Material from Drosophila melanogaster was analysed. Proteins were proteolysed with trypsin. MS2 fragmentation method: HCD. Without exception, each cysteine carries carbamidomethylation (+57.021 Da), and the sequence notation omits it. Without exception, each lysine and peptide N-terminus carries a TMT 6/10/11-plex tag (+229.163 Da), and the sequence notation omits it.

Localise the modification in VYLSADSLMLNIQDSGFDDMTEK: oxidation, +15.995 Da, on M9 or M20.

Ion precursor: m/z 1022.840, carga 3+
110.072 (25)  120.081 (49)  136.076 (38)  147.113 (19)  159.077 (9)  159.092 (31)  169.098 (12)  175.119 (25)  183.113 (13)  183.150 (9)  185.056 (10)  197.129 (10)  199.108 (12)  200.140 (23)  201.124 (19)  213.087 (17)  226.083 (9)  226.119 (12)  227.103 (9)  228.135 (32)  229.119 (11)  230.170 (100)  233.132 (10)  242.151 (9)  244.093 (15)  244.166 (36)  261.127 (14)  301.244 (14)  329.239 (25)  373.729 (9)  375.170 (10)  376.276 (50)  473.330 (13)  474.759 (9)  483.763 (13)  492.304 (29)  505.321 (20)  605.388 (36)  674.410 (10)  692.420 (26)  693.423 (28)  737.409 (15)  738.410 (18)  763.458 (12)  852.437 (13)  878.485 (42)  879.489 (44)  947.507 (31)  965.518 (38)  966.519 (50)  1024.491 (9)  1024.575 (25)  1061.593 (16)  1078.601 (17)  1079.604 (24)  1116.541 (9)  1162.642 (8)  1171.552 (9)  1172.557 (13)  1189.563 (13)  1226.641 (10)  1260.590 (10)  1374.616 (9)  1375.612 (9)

With the modification on M9 there is a fit to y4 at 737.409, y5 at 852.437 and y8 at 1171.552; with it on M20 there is not. The modification is located at M9, i.e. VYLSADSLM[Oxidation]LNIQDSGFDDMTEK.

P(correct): 0.99
Explained peaks: y1 376.28, y2 505.32, y4 737.41, y5 852.44, y8 1171.55, b1 329.24, b2 492.30, b3 605.39, b4 692.42, b5 763.46, b6 878.49, b7 965.52, b8 1078.60, b4-H2O 674.41, b7-H2O 947.51, a1 301.24, internal-M[Oxidation]LN 375.17, F immonium 120.08, Y immonium 136.08, cleaved tag 230.17, b6 isotope 879.49